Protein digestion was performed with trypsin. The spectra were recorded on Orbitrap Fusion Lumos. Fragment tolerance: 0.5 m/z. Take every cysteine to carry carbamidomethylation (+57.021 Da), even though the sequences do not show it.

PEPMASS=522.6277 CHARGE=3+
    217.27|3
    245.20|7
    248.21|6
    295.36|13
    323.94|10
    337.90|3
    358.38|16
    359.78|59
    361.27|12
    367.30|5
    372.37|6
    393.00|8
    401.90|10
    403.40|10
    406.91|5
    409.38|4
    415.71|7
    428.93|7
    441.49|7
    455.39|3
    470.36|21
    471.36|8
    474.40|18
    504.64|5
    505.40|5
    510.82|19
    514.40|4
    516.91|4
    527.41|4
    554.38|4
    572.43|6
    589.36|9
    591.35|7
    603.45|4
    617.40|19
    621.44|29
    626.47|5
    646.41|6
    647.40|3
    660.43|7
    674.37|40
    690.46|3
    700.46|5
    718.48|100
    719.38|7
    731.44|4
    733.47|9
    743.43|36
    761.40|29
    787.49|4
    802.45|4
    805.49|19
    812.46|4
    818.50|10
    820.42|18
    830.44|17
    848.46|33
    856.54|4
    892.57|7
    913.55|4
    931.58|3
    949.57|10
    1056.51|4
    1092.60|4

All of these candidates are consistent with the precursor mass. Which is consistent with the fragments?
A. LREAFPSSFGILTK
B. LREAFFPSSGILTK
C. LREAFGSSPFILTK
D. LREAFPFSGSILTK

C. Count of matched b and y ions: 8 for A, 10 for B, 18 for C and 8 for D.

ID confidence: very strong, 99%
Peak identities: y2 +TK (248.21) | y3 +L (361.27) | y4 +I (474.40) | y5 +F (621.44) | y6 +P (718.48) | y6^2 (359.78) | y7 +S (805.49) | y7^2 (403.40) | y8 +S (892.57) | y9 +G (949.57) | b4 (470.36) | b5 +F (617.40) | b6 +G (674.37) | b7 +S (761.40) | b8 +S (848.46) | b10 +PF (1092.60) | y6-18 (700.46) | y7-18 (787.49) | y9-18 (931.58) | b7-18 (743.43) | b8-18 (830.44) | a5 (589.36) | a6 (646.41) | a7 (733.47) | b4+i (471.36) | y6+i (719.38)